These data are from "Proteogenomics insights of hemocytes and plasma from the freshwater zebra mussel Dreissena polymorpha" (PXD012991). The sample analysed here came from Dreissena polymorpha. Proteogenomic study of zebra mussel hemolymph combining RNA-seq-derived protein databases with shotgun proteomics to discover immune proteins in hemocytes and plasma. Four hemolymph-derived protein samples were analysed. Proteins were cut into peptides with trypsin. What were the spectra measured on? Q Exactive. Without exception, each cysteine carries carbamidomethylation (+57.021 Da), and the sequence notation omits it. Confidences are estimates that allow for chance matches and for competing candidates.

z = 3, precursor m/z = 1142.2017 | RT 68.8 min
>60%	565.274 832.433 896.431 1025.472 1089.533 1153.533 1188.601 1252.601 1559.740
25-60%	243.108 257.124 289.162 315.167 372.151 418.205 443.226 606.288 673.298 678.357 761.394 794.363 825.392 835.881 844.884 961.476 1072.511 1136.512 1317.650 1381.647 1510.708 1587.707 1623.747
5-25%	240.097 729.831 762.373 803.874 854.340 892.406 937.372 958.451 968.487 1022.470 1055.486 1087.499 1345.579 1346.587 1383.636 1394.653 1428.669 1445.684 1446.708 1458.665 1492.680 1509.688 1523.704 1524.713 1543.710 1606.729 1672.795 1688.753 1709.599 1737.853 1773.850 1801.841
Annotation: 243.11 is NQ internal | 257.12 is QQ internal | 289.16 is y2 | 315.17 is b3 | 372.15 is NQE internal | 418.21 is y3 | 443.23 is b4 | 565.27 is y4 | 606.29 is b5 | 673.30 is b11 2+ | 678.36 is y5 | 729.83 is b12 2+ | 761.39 is y6-CH4SO | 794.36 is b13 2+ | 803.87 is y13-NH3 2+ | 825.39 is y6 | 832.43 is y7-CH4SO | 835.88 is b14-H2O 2+ | 844.88 is b14 2+ | 896.43 is y7 | 958.45 is b16 2+ | 961.48 is y8-CH4SO | 968.49 is b8 | 1022.47 is b17 2+ | 1025.47 is y8 | 1089.53 is y9-CH4SO | 1153.53 is y9 | 1188.60 is y10-CH4SO | 1252.60 is y10 | 1317.65 is y11-CH4SO | 1345.58 is b11 | 1346.59 is b11 M+1 | 1381.65 is y11 | 1458.67 is b12 | 1492.68 is y12-NH3 | 1509.69 is y12 | 1523.70 is b13-CH4SO | 1524.71 is b13-CH4SO M+1 | 1559.74 is y13-CH4SO | 1587.71 is b13 | 1606.73 is y13-NH3 | 1623.75 is y13 | 1688.75 is b14 | 1737.85 is b15-CH4SO | 1773.85 is a15 | 1801.84 is b15
Top hit: SVQQYKPHM[Oxidation]DDLETINQEVQEAM[Oxidation]IFENR, probability 99%
Modifications: oxidation on M9 and oxidation on M23 | Error: +3.5 ppm | Explained intensity: 85% | Protein's organism: Dreissena polymorpha | Measured neutral mass: 3423.583 Da | Order taken from the database: S1-Q3, K6-H8, M9-D11, N27-R28